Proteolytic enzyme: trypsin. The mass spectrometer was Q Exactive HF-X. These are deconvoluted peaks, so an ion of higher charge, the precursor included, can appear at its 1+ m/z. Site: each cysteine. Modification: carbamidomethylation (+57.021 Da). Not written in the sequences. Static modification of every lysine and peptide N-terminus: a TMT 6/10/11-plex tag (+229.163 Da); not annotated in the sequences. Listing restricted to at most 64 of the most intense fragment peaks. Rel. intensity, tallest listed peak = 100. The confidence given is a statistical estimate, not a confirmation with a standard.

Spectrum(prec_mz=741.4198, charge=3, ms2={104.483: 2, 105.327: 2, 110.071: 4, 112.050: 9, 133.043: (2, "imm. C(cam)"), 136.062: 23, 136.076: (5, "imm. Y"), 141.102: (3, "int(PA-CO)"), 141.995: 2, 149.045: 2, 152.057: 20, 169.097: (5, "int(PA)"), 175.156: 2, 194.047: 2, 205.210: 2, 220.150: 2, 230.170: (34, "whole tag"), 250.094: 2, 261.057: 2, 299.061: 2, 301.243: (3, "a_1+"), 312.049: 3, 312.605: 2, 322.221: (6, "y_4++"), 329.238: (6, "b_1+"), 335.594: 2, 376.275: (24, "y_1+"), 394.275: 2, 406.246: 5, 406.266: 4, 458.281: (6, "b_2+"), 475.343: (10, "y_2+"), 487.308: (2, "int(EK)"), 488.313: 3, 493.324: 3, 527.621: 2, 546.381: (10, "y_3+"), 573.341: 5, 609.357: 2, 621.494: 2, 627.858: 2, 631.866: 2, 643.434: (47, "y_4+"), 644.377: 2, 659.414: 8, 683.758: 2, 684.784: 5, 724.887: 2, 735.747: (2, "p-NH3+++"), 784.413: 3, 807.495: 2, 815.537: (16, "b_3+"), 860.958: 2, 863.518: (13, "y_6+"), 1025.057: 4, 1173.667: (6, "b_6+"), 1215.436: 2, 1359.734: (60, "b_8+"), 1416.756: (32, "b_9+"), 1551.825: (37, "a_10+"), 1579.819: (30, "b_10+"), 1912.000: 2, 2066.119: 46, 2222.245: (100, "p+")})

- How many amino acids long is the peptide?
  14 residues in total.

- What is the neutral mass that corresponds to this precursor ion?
  The m/z less the proton mass (1.00728), all multiplied by 3, is 2221.238 Da.

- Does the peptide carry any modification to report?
  Yes. Modification list: deamidation on N8.

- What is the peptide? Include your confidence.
  VEKPTCAN(deam)GYPAVK
P(correct): 99%
Could also be: none in contention